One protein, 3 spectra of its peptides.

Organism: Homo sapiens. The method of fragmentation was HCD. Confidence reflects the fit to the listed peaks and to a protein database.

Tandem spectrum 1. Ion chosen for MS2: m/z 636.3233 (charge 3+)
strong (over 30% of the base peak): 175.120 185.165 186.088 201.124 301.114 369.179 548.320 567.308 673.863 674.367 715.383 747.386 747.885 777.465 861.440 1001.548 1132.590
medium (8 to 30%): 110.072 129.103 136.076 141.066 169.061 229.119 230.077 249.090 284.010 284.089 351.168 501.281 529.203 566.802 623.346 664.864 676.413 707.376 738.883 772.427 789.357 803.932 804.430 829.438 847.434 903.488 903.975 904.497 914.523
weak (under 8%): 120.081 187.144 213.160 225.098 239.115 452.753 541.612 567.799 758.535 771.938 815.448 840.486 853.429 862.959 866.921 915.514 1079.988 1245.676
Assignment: ANDIM(ox)TLMSHTKPYIR
Assignment confidence: 0.99
Close rivals: none in contention
What each peak is:
| m/z | ion |
|---|---|
| 175.120 | y1 |
| 548.320 | y4 |
| 676.413 | y5 |
| 777.465 | y6 |
| 914.523 | y7 |
| 1001.548 | y8 |
| 501.281 | y8++ |
| 1132.590 | y9 |
| 566.802 | y9++ |
| 1245.676 | y10 |
| 623.346 | y10++ |
| 673.863 | y11++ |
| 747.386 | y12++ |
| 803.932 | y13++ |
| 861.440 | y14++ |
| 186.088 | b2 |
| 301.114 | b3 |
| 866.921 | b15++ |
| 664.864 | y11-H2O++ |
| 715.383 | y12-CH4SO++ |
| 829.438 | y14-CH4SO++ |
| 169.061 | b2-NH3 |
| 284.089 | b3-NH3 |
| 201.124 | int(DI-CO) |
| 225.098 | int(SH) |
| 229.119 | int(DI) |
| 230.077 | int(ND) |
| 239.115 | int(HT) |
| 249.090 | int(M(ox)T) |
| 110.072 | Imm-H |
| 136.076 | Imm-Y |
| 674.367 | y11++ M+1 |
| 747.885 | y12++ M+1 |

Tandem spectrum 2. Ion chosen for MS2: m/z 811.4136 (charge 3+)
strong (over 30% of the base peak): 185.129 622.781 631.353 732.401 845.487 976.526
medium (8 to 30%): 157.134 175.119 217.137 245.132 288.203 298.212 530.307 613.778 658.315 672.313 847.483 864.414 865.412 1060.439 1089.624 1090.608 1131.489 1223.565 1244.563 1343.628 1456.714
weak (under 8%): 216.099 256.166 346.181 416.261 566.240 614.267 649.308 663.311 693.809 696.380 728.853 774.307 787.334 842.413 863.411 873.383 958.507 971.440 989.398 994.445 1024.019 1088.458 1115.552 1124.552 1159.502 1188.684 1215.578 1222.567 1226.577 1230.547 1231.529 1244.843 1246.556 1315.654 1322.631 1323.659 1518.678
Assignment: LAASQSFHEGTDVIMLTTNQIR
Assignment confidence: 0.99
Close rivals: none in contention
What each peak is:
| m/z | ion |
|---|---|
| 175.119 | y1 |
| 288.203 | y2 |
| 416.261 | y3 |
| 530.307 | y4 |
| 631.353 | y5 |
| 732.401 | y6 |
| 845.487 | y7 |
| 976.526 | y8 |
| 1089.624 | y9 |
| 1188.684 | y10 |
| 1124.552 | y20++ |
| 185.129 | b2 |
| 256.166 | b3 |
| 842.413 | b8 |
| 1244.563 | b12 |
| 622.781 | b12++ |
| 1343.628 | b13 |
| 672.313 | b13++ |
| 1456.714 | b14 |
| 728.853 | b14++ |
| 958.507 | y8-H2O |
| 1115.552 | y20-H2O++ |
| 613.778 | b12-H2O++ |
| 614.267 | b12-NH3++ |
| 663.311 | b13-H2O++ |
| 157.134 | a2 |
| 216.099 | int(SQ) |
| 217.137 | int(IM-CO) |
| 245.132 | int(IM) |
| 346.181 | int(MLT) |

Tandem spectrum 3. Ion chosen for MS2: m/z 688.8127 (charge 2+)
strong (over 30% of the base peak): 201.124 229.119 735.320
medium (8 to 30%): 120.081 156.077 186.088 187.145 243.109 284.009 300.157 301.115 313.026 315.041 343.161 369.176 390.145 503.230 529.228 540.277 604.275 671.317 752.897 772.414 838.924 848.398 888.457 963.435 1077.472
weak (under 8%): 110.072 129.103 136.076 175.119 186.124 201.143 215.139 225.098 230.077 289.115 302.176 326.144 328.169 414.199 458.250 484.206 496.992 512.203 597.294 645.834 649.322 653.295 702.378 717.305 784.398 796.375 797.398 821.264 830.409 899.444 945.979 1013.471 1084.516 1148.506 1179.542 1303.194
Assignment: DLANDIMTLM(ox)SH
Assignment confidence: 0.99
Close rivals: none in contention
What each peak is:
| m/z | ion |
|---|---|
| 156.077 | y1 |
| 243.109 | y2 |
| 390.145 | y3 |
| 503.230 | y4 |
| 604.275 | y5 |
| 735.320 | y6 |
| 848.398 | y7 |
| 963.435 | y8 |
| 1077.472 | y9 |
| 1148.506 | y10 |
| 229.119 | b2 |
| 300.157 | b3 |
| 414.199 | b4 |
| 529.228 | b5 |
| 225.098 | y2-H2O |
| 326.144 | y3-CH4SO |
| 540.277 | y5-CH4SO |
| 671.317 | y6-CH4SO |
| 717.305 | y6-H2O |
| 784.398 | y7-CH4SO |
| 1013.471 | y9-CH4SO |
| 1084.516 | y10-CH4SO |
| 512.203 | b5-NH3 |
| 201.124 | a2 |
| 186.088 | int(AN) |
| 187.145 | int(TL-CO) |
| 215.139 | int(TL) |
| 230.077 | int(ND) |
| 301.115 | int(AND) |
| 343.161 | int(NDI) |
| 110.072 | Imm-H |

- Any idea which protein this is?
  AP-3 complex subunit delta-1 (AP3D1, O14617).

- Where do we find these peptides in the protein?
  LAASQSFHEGTDVIMLTTNQIR (96-117), DLANDIMTLMSH (146-157), ANDIMTLMSHTKPYIR (148-163).

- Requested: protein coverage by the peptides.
  3% of the sequence (40 out of 1153 residues).